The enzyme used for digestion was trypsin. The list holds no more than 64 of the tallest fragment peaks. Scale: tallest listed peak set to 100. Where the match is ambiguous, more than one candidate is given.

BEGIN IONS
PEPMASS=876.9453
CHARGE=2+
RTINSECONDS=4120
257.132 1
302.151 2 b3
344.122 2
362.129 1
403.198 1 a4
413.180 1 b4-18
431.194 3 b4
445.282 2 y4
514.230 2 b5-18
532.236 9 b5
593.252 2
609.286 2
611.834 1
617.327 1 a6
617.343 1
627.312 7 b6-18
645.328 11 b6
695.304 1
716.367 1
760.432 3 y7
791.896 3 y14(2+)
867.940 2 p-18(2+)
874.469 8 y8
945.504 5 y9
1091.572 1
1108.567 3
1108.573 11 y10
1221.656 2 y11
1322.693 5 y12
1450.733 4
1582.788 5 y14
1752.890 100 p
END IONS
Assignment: GIMETIYANISDAAKR (confidence 99%)
Monoisotopic mass: 1751.8876 Da
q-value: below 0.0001
Residues the ladder does not order: G1-I2, I10-D12, A13-R16